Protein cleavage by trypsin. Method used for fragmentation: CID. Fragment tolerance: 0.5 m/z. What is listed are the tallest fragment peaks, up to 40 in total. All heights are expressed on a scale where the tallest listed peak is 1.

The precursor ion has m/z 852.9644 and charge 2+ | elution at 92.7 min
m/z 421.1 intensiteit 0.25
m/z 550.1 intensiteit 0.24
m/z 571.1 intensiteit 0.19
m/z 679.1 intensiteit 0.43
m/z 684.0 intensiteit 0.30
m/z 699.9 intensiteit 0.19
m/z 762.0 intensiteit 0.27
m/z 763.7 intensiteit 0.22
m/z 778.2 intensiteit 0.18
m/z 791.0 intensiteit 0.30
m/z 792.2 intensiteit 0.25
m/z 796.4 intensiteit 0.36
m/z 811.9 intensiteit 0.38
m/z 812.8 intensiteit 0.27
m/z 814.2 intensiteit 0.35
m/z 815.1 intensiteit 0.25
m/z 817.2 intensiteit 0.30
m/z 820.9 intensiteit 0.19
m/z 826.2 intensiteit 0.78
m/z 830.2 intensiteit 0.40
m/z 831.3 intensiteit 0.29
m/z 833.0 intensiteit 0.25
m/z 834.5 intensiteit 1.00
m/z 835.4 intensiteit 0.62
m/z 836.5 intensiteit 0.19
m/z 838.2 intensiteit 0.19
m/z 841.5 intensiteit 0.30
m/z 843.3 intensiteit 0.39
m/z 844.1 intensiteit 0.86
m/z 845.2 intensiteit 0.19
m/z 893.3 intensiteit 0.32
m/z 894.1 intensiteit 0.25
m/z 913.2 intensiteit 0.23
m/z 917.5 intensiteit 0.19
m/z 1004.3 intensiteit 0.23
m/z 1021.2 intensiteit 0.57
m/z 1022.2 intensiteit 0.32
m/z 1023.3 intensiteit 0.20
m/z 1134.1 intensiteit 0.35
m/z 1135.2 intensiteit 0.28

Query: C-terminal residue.
Arginine [R].

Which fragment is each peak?
* 421.1 = y3+ +FVR
* 550.1 = y4+ +E
* 679.1 = y5+ +E
* 893.3 = y7+ +TL
* 1021.2 = y8+ +Q
* 1134.1 = y9+ +L
* 796.4 = y13++
* 571.1 = b5+
* 684.0 = b6+ +L
* 913.2 = b8+ +QT
* 1004.3 = y8-NH3+
* 844.1 = precursor-H2O++
* 1022.2 = y8+ M+1
* 1135.2 = y9+ M+1

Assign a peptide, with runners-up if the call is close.
#1 ITDQLLQTLEEFVR (99%)

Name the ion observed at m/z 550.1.
Assignment for m/z 550.1: y4+, i.e. the last 4 residues (EFVR), charge 1+.

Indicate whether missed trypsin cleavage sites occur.
It has none.